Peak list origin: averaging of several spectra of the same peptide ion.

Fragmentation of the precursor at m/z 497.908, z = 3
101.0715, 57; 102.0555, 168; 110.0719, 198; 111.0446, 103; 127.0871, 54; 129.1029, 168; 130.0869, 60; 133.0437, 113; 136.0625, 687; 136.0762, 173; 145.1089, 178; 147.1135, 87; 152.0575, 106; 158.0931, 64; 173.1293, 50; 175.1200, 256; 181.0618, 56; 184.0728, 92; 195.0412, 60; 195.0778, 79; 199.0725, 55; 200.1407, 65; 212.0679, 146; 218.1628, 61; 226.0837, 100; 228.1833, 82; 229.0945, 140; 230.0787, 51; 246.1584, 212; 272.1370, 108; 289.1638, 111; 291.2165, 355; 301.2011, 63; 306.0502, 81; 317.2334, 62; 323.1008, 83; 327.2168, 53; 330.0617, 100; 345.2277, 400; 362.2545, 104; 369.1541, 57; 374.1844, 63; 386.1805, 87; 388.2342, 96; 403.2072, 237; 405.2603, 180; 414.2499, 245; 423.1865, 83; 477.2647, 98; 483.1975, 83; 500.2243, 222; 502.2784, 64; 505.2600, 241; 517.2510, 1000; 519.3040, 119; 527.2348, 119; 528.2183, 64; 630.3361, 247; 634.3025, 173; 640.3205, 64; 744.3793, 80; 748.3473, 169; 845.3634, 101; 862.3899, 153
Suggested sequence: (+144.10)-TVC(+57.02)ENNINNNR
Estimated confidence: high
Modifications: an iTRAQ 4-plex tag on the N-terminus and carbamidomethylation on C3
Formula: C55[13C]3H98N21[15N]O22S
Backbone bonds with an ion: 10 of 10
Order not shown by the fragments: none
Peak annotations: 517.2510 (y(4)), 345.2277 (b(2)), 175.1200 (y(1)), 630.3361 (y(5)), 505.2600 (b(3)), 403.2072 (y(3)), 500.2243 (y(4)-17), 246.1584 (b(1)), 145.1089 (whole tag), 634.3025 (b(4)), 748.3473 (b(5)), 102.0555 (Imm-E), 862.3899 (b(6)), 229.0945 (int(NN)), 133.0437 (Imm-C(cam)), 289.1638 (y(2)), 272.1370 (y(2)-17), 845.3634 (b(6)-17), 477.2647 (a(3)), 386.1805 (y(3)-17), 744.3793 (y(6)), 158.0931 (y(1)-17), 317.2334 (a(2)), 218.1628 (a(1)), 327.2168 (b(2)-18)

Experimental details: This one is from Plasmodium falciparum. The technique used to fragment the peptides was HCD.